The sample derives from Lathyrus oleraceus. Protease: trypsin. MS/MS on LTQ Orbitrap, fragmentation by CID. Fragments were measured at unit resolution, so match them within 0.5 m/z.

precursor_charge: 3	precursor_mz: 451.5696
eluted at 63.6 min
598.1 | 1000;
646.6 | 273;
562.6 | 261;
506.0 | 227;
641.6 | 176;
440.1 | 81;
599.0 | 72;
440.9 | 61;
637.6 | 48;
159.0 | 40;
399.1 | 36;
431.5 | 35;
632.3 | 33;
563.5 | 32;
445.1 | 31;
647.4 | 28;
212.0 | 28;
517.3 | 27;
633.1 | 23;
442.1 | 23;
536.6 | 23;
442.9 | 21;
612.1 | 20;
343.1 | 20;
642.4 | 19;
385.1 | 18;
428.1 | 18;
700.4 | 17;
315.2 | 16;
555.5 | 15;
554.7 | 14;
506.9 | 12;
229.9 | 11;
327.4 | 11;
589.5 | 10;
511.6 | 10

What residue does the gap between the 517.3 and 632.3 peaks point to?
The residue matching the gap of 115.0 is aspartate (D), residue mass 115.0.

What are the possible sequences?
{"ASALIQHDWSPK": "99%"}

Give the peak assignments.
b3-H2O (212.0) | b4 (343.1) | y7-H2O^2 (440.1) | y8^2 (506.0) | y4 (517.3) | y9^2 (562.6) | y10^2 (598.1) | y5 (632.3) | y11^2 (641.6)

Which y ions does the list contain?
y4, y5, y8, y9, y10 and y11.